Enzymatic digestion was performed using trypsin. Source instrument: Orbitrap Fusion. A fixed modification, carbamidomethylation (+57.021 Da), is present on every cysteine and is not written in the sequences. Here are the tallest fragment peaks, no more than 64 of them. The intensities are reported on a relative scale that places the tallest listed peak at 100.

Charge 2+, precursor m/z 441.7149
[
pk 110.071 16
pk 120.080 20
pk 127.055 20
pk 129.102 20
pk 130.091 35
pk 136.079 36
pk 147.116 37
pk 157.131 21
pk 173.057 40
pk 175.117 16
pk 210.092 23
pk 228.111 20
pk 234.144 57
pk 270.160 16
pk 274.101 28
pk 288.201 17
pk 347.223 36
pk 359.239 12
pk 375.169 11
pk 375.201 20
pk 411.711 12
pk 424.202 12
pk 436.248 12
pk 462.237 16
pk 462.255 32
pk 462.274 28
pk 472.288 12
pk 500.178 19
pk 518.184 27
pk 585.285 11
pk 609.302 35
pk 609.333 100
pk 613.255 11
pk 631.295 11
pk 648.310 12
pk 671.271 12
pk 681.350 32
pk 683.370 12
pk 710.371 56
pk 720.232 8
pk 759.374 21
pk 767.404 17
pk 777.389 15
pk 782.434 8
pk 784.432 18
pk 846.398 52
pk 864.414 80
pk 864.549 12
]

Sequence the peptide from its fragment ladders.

At charge 2+, a precursor m/z of 441.7149 gives a neutral mass of 881.415 Da.

The y series goes from the C-terminus, and its starting value is water plus a proton (19.018):
y1 147.116: +128.098 = K
y2 234.144: +87.028 = S
y3 347.223: +113.079 = L/I
y4 462.255: +115.032 = D
y5 609.333: +147.078 = F
y6 710.371: +101.038 = T
y7 767.404: +57.033 = G
Gap from the last y ion to MH+: 115.02 = D

b-ion ladder, read starting at the N-terminus, from a single proton (1.007):
b2 173.057: +172.050 = a gap consistent with D + G
b3 274.101: +101.044 = T

Calculated mass 881.413 Da; matched peptide DGTFDISK. Note that the steps do not separate L from I.

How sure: 0.99
Ions assigned:
ion	m/z
y5	609.33
y2	234.14
y6	710.37
b2	173.06
y1	147.12
y3	347.22
y4	462.26
b3	274.10
b5-H2O	518.18
Imm-F	120.08
y1-H2O	129.10
y7-H2O²⁺	375.20
y7	767.40